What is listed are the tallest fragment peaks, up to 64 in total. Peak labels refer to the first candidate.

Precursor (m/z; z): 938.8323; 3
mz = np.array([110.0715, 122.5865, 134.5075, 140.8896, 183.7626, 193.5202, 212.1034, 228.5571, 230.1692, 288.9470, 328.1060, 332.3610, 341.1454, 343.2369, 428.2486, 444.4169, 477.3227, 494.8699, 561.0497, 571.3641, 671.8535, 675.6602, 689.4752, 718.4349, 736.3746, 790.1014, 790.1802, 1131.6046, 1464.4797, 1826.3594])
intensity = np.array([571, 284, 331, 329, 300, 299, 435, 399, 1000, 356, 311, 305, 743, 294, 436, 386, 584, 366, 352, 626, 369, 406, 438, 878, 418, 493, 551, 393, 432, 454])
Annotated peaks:
- y2 +TK[TMT6plex], 477.3227
- y4 +VL, 689.4752
- b3 +[TMT6plex]-VLE, 571.3641
- b4 +F, 718.4349
- b5^2 +H, 428.2486
- b7 +FE, 1131.6046
- b9^2 +PN, 671.8535
- b10^2 +E, 736.3746
- internal EPN, 341.1454
- Imm-H, 110.0715
- cleaved tag, 230.1692
Best hit: [TMT6plex]-VLEFHFEPNEYFTNEVLTK[TMT6plex]
Confidence: fairly high, 90%
Modifications: a TMT 6/10/11-plex tag on the N-terminus and a TMT 6/10/11-plex tag on K19
Calculated mass: 2813.4682 Da
Bond coverage: 8 of 18
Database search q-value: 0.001
Protein match: Nucleosome assembly protein 1 like 1 (NAP1L1, A0A5F9DPZ4)
Residues: 232-250
Cleavage: one end was not made by the enzyme
Order not shown by the fragments: V1-E3, F6-E7, P8-N9, Y11-E15, V16-L17, T18-K19

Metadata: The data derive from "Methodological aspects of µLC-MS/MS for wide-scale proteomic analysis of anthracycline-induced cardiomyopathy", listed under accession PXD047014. organism=Oryctolagus cuniculus. Sample conditions: strain: New Zealand White; material: left ventricular myocardium; tmt channels: daunorubicin-treated and saline control, 3 animals each. The digest was prepared with trypsin. Mass spectrometer Q Exactive, fragmentation HCD.